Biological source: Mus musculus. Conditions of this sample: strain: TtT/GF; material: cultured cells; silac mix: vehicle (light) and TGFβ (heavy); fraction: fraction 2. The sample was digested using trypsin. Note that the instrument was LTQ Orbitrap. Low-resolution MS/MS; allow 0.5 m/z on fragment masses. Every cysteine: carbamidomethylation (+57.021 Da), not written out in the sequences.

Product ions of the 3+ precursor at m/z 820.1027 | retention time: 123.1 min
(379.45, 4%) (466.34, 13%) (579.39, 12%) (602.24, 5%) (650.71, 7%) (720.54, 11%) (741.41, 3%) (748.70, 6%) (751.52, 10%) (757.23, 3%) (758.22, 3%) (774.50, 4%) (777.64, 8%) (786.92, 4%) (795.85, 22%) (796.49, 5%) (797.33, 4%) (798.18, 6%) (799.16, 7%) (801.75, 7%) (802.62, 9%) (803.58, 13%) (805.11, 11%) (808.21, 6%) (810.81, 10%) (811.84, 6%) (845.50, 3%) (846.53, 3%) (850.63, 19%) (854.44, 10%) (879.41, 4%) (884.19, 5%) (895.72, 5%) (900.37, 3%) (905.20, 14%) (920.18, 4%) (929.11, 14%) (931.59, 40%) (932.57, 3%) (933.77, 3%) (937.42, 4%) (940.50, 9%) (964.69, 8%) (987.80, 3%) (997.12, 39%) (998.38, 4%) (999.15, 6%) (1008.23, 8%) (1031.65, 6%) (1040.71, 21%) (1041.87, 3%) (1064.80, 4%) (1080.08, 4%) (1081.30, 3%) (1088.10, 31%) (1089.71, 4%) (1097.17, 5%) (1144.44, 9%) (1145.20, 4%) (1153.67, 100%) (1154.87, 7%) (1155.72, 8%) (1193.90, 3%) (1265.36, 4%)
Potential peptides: {"AVSDASAGDYGSAIETLVTAISLIK[Label:13C(6)]": "99%"}
Modified residues: a heavy SILAC label on K25; Molecular formula: C101[13C]6H178N26O39; Intensity explained: 67%; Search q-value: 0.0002; Neutral mass: 2457.286 Da; Residues the ladder does not order: A1-A5, G8-D9, G11-I14, T16-L17
Fragment matches:
(379.45, 4%) [y3] (466.34, 13%) [y4] (579.39, 12%) [y5] (602.24, 5%) [b7] (650.71, 7%) [?] (720.54, 11%) [?] (741.41, 3%) [?] (748.70, 6%) [?] (751.52, 10%) [y7] (757.23, 3%) [?] (758.22, 3%) [?] (774.50, 4%) [b9] (777.64, 8%) [?] (786.92, 4%) [?] (795.85, 22%) [b17-H2O^2+] (796.49, 5%) [?] (797.33, 4%) [?] (798.18, 6%) [?] (799.16, 7%) [?] (801.75, 7%) [?] (802.62, 9%) [?] (803.58, 13%) [?] (805.11, 11%) [b17^2+] (808.21, 6%) [?] (810.81, 10%) [?] (811.84, 6%) [?] (845.50, 3%) [?] (846.53, 3%) [?] (850.63, 19%) [y8] (854.44, 10%) [b18^2+] (879.41, 4%) [?] (884.19, 5%) [?] (895.72, 5%) [?] (900.37, 3%) [?] (905.20, 14%) [b19^2+] (920.18, 4%) [?] (929.11, 14%) [y18^2+] (931.59, 40%) [b20-H2O^2+] (932.57, 3%) [?] (933.77, 3%) [?] (937.42, 4%) [b10] (940.50, 9%) [b20^2+] (964.69, 8%) [y19^2+] (987.80, 3%) [?] (997.12, 39%) [b21^2+] (998.38, 4%) [?] (999.15, 6%) [?] (1008.23, 8%) [y20^2+] (1031.65, 6%) [?] (1040.71, 21%) [b22^2+] (1041.87, 3%) [?] (1064.80, 4%) [y10] (1080.08, 4%) [?] (1081.30, 3%) [?] (1088.10, 31%) [b23-H2O^2+] (1089.71, 4%) [?] (1097.17, 5%) [b23^2+] (1144.44, 9%) [y23^2+ or b24-H2O^2+] (1145.20, 4%) [?] (1153.67, 100%) [b24^2+] (1154.87, 7%) [?] (1155.72, 8%) [?] (1193.90, 3%) [y11] (1265.36, 4%) [?]